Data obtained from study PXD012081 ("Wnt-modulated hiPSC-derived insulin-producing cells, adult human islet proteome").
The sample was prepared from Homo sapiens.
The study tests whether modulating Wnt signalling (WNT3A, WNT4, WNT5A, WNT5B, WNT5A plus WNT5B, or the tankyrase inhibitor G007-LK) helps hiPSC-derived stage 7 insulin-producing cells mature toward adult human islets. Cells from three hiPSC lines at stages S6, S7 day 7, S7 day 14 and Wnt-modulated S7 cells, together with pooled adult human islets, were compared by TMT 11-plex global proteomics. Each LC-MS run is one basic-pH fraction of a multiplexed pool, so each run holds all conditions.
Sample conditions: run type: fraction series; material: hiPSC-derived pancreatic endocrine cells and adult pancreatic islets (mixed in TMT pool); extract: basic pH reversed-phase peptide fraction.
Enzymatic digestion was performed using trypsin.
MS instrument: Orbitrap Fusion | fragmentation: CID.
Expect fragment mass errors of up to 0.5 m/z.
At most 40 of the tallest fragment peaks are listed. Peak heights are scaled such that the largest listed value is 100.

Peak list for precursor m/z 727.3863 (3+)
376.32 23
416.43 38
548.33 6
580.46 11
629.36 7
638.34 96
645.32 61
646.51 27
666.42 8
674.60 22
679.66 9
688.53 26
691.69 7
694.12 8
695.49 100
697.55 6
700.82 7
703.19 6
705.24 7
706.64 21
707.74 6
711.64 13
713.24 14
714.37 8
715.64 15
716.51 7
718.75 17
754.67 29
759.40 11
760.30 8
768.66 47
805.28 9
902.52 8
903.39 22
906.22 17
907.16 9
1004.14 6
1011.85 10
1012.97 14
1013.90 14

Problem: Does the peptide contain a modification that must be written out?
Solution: Yes, the following: a TMT 6/10/11-plex tag on the N-terminus, a TMT 6/10/11-plex tag on K1, carbamidomethylation on C9 and a TMT 6/10/11-plex tag on K13.

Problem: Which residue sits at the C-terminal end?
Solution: Lysine (K)

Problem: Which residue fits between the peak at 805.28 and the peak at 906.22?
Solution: The two peaks differ by 100.94; this matches threonine (T), residue mass 101.05.

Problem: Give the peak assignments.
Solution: b7^2+ 638.34, y4 645.32, b9^2+ 768.66, b3^2+ 416.43, y4 isotope 646.51, b8^2+ or a2 688.53, y1 376.32, b12^2+ 903.39, y6 906.22, b9-18^2+ 759.40, b6^2+ 580.46, y6 isotope 907.16, y5 805.28, y10-18^2+ 666.42, y3 548.33

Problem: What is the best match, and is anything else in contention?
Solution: [+229.1629]-K[+229.1629]EDLSQDTC[+57.0215]PGDK[+229.1629]
Confidence in the match: almost certain

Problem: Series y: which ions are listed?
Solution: y1, y3, y4, y5 and y6.

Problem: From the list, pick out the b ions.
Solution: b3, b6, b7, b9 and b12.

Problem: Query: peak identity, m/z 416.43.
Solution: It is b3^2+ at m/z 416.43: the first 3 residues (KED), charge 2+.